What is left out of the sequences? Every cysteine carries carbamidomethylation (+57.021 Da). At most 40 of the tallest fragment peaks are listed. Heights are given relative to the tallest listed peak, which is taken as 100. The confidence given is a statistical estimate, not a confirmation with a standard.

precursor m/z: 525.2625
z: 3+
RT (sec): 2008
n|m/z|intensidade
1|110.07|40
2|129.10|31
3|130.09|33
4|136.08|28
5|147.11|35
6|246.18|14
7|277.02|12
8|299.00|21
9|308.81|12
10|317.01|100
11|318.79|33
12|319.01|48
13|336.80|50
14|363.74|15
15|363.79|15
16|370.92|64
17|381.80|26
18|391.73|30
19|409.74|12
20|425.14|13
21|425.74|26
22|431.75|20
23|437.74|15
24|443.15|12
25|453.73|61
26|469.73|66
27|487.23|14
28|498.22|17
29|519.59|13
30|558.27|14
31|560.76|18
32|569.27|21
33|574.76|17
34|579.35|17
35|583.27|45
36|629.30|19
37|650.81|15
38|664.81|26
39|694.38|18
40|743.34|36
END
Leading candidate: QRSDAANHN(+0.98)GLYVK (0.99)
Modifications: deamidation on N9
Bond coverage: 9 of 13
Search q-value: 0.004
Neutral mass: 1572.766 Da
Residues whose order the peaks leave open: Q1-D4, G10-L11
Labelled peaks: 147.11 (y1) | 246.18 (y2) | 579.35 (y5) | 694.38 (y6) | 487.23 (b4) | 558.27 (b5) | 629.30 (b6) | 743.34 (b7) | 498.22 (b9++) | 583.27 (b11++) | 664.81 (b12++) | 129.10 (y1-H2O) | 130.09 (y1-NH3) | 574.76 (b11-NH3++) | 519.59 (parent-NH3+++) | 110.07 (imm. H) | 136.08 (imm. Y)

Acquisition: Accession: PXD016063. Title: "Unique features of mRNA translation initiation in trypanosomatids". The study's record names Leishmania tarentolae and Trypanosoma cruzi strain CL Brener. The study determines the cryo-EM structure of the 43S pre-initiation complex from Trypanosoma cruzi and compares features with mammals. Mass spectrometry identified the protein composition of purified initiation complexes, including a kinetoplastid-specific DDX60-like helicase. Peptides were produced with trypsin as the protease. The mass spectrometer was Q Exactive.